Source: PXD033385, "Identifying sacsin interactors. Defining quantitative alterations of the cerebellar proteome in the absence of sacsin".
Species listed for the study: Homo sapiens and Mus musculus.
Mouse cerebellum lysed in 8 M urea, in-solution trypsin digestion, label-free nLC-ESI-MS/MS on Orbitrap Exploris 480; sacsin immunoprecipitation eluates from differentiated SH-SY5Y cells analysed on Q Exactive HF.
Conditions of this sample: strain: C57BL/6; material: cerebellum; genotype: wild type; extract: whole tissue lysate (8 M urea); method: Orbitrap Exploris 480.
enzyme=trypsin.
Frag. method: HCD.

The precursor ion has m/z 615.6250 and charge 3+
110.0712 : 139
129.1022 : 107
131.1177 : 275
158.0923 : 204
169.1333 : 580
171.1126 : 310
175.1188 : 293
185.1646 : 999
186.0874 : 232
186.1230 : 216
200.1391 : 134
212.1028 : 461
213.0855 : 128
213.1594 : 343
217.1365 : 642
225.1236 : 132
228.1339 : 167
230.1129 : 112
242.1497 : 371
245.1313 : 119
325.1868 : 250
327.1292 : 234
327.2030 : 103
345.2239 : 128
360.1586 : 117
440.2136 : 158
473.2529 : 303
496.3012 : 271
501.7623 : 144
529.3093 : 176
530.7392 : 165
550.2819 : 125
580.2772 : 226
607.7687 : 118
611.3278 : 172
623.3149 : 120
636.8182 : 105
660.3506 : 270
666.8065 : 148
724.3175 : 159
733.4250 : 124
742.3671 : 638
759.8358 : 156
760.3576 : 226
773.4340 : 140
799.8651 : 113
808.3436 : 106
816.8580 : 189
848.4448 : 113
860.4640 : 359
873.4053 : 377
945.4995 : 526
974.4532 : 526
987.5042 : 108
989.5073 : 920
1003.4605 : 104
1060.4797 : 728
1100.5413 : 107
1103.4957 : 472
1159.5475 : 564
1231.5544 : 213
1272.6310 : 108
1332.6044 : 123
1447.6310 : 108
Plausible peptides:
  VLNADTQETMMDHALR, probability 99%
Mods: none
Calculated monoisotopic mass: 1843.8557 Da
Precursor mass error: -1.4 ppm
Neutral mass: 1843.853 Da
Stretches of unproven order: V1-L2, H13-L15
Peak identities: H immonium 110.0712 | y1-NH3 158.0923 | y1 175.1188 | a2 185.1646 | b2 213.1594 | b3 327.2030 | y4 496.3012 | y10-NH3²⁺ 607.7687 | y5 611.3278 | y11²⁺ 666.8065 | y12²⁺ 724.3175 | b7 742.3671 | y13²⁺ 759.8358 | y14-NH3²⁺ 808.3436 | y14²⁺ 816.8580 | y7 873.4053 | y8 974.4532 | b10 1103.4957 | y10 1231.5544 | y11 1332.6044 | y12 1447.6310
Another precursor seems to contribute: IMDPNIVGNEHYDVAR (3+, m/z 614.96): b2 245.1313 | y3 345.2239 | b3 360.1586 | y5 623.3149 | y8 1003.4605 | y9 1060.4797 | y10 1159.5475 | y11 1272.6310